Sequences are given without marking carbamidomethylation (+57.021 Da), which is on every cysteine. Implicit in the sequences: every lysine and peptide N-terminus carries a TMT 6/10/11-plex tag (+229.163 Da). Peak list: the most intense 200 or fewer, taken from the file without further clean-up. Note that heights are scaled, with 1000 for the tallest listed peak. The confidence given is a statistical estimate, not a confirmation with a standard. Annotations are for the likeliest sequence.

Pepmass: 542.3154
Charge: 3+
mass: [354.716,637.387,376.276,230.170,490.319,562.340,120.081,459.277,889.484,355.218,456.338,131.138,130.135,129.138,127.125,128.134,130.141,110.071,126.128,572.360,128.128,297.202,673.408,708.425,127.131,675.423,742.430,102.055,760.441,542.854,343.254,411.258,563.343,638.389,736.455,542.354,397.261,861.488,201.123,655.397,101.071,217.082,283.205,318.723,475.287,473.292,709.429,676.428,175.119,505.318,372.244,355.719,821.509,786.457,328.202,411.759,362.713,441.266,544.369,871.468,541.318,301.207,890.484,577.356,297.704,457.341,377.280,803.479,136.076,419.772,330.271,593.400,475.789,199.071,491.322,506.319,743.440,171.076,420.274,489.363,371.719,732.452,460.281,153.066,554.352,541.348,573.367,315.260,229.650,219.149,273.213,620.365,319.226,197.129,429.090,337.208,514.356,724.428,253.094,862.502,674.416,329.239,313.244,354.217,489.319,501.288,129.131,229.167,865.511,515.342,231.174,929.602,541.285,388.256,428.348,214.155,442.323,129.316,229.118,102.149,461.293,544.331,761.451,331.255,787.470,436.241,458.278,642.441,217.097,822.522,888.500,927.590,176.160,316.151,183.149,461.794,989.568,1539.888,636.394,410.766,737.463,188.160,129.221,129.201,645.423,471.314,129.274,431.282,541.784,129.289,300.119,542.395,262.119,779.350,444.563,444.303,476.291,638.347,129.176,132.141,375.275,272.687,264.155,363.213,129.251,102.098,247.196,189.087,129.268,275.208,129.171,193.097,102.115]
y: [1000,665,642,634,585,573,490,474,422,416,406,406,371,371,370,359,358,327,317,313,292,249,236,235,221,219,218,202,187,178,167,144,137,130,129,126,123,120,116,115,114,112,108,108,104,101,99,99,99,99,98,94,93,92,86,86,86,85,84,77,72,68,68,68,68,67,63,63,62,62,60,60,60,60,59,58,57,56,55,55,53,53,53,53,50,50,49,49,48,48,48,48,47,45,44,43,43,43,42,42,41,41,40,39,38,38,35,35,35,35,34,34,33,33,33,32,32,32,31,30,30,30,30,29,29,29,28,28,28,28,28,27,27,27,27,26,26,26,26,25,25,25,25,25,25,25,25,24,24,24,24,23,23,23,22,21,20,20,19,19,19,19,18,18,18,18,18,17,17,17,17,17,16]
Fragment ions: 376.276 [y1], 490.319 [y2], 637.387 [y3], 736.455 [y4], 301.207 [b1], 372.244 [b2], 459.277 [b3], 572.360 [b4], 673.408 [b5], 760.441 [b6], 889.484 [b7], 473.292 [y2-NH3], 620.365 [y3-NH3], 441.266 [b3-H2O], 554.352 [b4-H2O], 655.397 [b5-H2O], 742.430 [b6-H2O], 871.468 [b7-H2O], 273.213 [a1], 431.282 [a3], 544.369 [a4], 861.488 [a7], 316.151 [int. SEV], 102.055 [imm E], 120.081 [imm F], 230.170 [whole tag], 126.128 [reporter ion], 127.125 [reporter ion], 127.131 [reporter ion], 128.128 [reporter ion], 128.134 [reporter ion], 129.131 [reporter ion], 129.138 [reporter ion], 130.135 [reporter ion], 130.141 [reporter ion], 131.138 [reporter ion], 132.141 [reporter ion isotope], 231.174 [whole tag isotope], 377.280 [y1 isotope], 460.281 [b3 isotope], 491.322 [y2 isotope], 573.367 [b4 isotope], 638.389 [y3 isotope], 674.416 [b5 isotope], 737.463 [y4 isotope], 743.440 [b6-H2O isotope], 761.451 [b6 isotope], 890.484 [b7 isotope]
Interpretation: AASITSEVFNK
Conf.: confident, 99%
Modifications: only the fixed ones | Calculated mass: 1623.9238 Da | Error: +0.4 ppm | Explained intensity: 52% | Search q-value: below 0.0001 | From protein: FACT complex subunit (Supt16h, D4A4J0) | Protein positions: 186-196

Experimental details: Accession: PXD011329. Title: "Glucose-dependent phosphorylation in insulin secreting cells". Source organism: Rattus norvegicus. The sample: strain: INS-1E; material: cell lysate; medium: Krebs-Ringer bicarbonate HEPES buffer; multiplexed conditions: high glucose 16.7 mM and low glucose 2.5 mM at 5, 30 and 60 min. The proteins underwent trypsin digestion. The measurements were made on LTQ Orbitrap Elite.